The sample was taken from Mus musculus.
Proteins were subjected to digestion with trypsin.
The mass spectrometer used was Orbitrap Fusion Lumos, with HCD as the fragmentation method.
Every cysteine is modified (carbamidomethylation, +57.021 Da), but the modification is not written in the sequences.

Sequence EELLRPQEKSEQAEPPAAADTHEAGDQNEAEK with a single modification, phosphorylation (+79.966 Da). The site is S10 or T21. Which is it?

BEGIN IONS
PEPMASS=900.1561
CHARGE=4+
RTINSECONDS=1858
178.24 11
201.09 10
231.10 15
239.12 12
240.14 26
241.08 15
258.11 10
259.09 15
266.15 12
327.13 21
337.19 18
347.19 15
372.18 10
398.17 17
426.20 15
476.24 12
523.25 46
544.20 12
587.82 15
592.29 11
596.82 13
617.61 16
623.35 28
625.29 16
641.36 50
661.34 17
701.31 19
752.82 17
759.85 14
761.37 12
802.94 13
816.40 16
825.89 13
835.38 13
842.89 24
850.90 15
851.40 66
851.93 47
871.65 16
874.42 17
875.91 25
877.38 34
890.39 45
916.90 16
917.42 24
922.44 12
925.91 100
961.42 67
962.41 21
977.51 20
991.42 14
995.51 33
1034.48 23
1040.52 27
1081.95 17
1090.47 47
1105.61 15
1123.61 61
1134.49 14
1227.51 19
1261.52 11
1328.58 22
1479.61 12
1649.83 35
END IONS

Assigned site S10: EELLRPQEKS[+79.9663]EQAEPPAAADTHEAGDQNEAEK. S10 accounts for y17^2 at 877.38, y18^2 at 925.91 and y12 at 1328.58, which T21 cannot do.

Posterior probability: 0.99
Annotated peaks: 925.91 y18^2; 961.42 y9; 1123.61 b9; 641.36 b5; 1090.47 y10; 523.25 int PPAAAD; 890.39 y8; 1649.83 b14-H3PO4; 877.38 y17^2; 995.51 b8; 623.35 b5-H2O; 240.14 int PAA; 917.42 y18-NH3^2; 1328.58 y12; 977.51 b8-H2O; 701.31 y6-NH3; 1227.51 y11; 337.19 int PPAA; 661.34 b11-H3PO4^2; 916.90 y18-H2O^2; 617.61 y18^3; 259.09 b2; 241.08 b2-H2O; 1105.61 b9-H2O; 347.19 y3; 426.20 int QAEP; 231.10 a2; 596.82 b10-H3PO4^2; 266.15 int PPA; 476.24 y4; 258.11 int QE; 201.09 int AE; 372.18 b3